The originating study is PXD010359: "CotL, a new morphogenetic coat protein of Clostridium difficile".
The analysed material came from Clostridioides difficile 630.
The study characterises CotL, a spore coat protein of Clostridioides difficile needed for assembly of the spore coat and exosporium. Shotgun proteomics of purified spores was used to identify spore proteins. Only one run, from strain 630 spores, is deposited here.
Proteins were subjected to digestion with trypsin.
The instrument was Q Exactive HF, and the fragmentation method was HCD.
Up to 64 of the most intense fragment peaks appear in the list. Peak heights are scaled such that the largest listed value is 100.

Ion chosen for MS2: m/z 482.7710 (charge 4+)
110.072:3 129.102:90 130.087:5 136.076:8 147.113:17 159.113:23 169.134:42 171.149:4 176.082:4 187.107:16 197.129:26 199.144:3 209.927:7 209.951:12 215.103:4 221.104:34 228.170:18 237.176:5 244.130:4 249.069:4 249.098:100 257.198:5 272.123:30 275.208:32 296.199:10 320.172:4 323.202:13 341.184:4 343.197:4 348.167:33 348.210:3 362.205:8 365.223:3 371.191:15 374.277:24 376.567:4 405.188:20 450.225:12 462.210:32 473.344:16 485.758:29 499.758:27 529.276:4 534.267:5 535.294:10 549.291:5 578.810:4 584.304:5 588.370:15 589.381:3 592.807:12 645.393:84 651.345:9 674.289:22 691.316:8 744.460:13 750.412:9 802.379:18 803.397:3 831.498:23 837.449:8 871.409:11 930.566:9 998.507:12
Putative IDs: {"[-17.0265]-QHVGGPDKPVVSVGDVVKK": "near certain"}
Chemical formula: C86H142N24O26; Monoisotopic mass: 1927.0527 Da; Precursor mass error: +1.1 ppm; Intensity explained: 85%; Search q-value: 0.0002; Residues the ladder does not order: Q1-H2, P6-D7
Peaks accounted for:
ion	m/z
y1 +K	147.113
y2 +K	275.208
y3 +V	374.277
y4 +V	473.344
y4 2+	237.176
y5 +D	588.370
y6 +G	645.393
y6 2+	323.202
y7 +V	744.460
y8 +S	831.498
y9 +V	930.566
b2 +[-17.0265]-QH	249.098
b3 +V	348.167
b4 +G	405.188
b5 +G	462.210
b7 +PD	674.289
b8 +K	802.379
b9 2+ +P	450.225
b10 +V	998.507
b10 2+	499.758
b11 2+ +V	549.291
b12 2+ +S	592.807
y1-H2O	129.102
y1-NH3	130.087
y2-H2O	257.198
a2	221.104
a3	320.172
int VS-CO	159.113
int PV-CO	169.134
int VV-CO	171.149
int VS	187.107
int PV	197.129
int VV	199.144
int DV	215.103
int VK	228.170
int DK	244.130
int VGD	272.123
int PVV	296.199
int PDK	341.184
int VSVG	343.197
int VGDV	371.191
imm H	110.072